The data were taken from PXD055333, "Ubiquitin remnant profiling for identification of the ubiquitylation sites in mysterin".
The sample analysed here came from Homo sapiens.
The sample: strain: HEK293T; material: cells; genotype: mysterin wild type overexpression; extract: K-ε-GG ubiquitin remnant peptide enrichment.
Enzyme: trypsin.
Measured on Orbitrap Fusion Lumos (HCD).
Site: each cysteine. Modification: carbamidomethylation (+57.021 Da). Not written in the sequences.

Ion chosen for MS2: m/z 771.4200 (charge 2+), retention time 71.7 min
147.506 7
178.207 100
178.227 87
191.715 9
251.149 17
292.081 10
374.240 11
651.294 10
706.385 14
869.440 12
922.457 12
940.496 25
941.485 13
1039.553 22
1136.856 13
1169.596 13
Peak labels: 374.240 y2 +K[GG]L | 251.149 b2 +LH | 706.385 b6 | 869.440 b7 +Y | 940.496 b8 +A | 1039.553 b9 +V
Assignment: LHNEIVYAVEK[GG]L (prob. 99%)
Formula: C70H112N18O21 | Monoisotopic mass: 1540.8249 Da | Error: +0.3 ppm | Explained intensity: 27% | Backbone bonds with an ion: 6 of 11 | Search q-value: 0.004 | Protein match: E3 ubiquitin-protein ligase RNF213 (RNF213, Q63HN8) | Species: Homo sapiens | Observed mass: 1540.825 Da | Cleavage: one end was not made by the enzyme